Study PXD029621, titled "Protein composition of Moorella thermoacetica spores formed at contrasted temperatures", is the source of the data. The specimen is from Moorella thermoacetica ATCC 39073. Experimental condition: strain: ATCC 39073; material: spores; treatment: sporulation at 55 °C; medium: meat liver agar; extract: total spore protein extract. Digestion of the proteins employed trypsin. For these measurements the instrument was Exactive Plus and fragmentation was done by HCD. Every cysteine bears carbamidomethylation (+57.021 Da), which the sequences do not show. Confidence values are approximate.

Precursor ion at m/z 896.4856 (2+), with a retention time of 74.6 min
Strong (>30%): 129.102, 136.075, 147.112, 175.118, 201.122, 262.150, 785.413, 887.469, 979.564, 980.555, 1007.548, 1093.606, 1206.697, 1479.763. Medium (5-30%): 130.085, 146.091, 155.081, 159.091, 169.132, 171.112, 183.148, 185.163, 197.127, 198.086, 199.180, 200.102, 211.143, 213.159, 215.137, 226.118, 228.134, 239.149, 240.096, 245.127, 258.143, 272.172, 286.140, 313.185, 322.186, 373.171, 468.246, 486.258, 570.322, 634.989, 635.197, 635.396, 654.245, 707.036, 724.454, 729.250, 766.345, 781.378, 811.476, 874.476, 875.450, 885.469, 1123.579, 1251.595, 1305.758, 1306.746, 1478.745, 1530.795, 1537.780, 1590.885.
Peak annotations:
ion	m/z
y1	175.12
y2	262.15
y6	781.38
y8	1007.55
b7	785.41
b13	1530.80
y2-NH3	245.13
b2-NH3	239.15
parent-H2O++	887.47
Y immonium	136.08
Proposed peptide: VRETALDIINYLESR
Conf.: 90%
Lower-ranked matches: none
Molecular formula: C78H130N22O26
Monoisotopic mass: 1790.9527 Da
Explained intensity: 30%
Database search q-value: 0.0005
Measured neutral mass: 1790.957 Da
Order not fixed by the main ion series: V1-D7, N10-E13
Probably mixed in: QQQNDGIITVGDLVINPASHLVTVR, charge 3, m/z 896.49; its peaks: y7 811.48, y9 979.56, y10 1093.61, y11 1206.70, y12 1305.76, y15 1590.89